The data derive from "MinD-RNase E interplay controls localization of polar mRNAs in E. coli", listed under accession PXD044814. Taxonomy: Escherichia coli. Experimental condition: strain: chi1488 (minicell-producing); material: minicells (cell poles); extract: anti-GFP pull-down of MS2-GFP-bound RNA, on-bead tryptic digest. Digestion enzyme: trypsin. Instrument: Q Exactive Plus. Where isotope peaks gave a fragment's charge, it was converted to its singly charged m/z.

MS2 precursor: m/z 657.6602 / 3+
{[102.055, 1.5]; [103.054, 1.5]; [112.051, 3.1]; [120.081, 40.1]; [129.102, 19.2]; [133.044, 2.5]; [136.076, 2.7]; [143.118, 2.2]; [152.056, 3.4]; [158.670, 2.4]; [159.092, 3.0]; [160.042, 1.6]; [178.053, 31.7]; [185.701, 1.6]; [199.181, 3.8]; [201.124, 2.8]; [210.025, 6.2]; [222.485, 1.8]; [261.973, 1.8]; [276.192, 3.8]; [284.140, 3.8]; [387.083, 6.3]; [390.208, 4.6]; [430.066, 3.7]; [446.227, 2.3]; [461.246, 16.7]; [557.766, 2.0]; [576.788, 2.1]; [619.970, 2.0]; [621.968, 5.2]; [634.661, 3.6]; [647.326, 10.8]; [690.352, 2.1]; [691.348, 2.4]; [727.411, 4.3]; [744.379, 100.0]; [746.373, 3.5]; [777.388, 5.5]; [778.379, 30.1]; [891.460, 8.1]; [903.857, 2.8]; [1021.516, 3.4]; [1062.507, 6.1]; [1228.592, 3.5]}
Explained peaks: 744.38 (y7); 120.08 (imm F); 461.25 (y5); 647.33 (y6); 1062.51 (b10-H2O); 390.21 (y4); 284.14 (internal-PW); 159.09 (imm W); 201.12 (internal-IS); 136.08 (imm Y); 446.23 (y8 2+); 102.06 (a1)
Candidates, best first:
#1 EKGISYETATFPWAASGR	probable
Formula: C89H131N23O28
Monoisotopic mass: 1969.9534 Da
Error: +2.7 ppm
Matched intensity: 52%
Bonds covered: 5 of 17
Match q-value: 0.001
From protein: Dihydrolipoyl dehydrogenase (lpdA, P0A9P2)
Protein positions: 369-386
Precursor neutral mass: 1969.959 Da
Residues the ladder does not order: E1-T10, A15-R18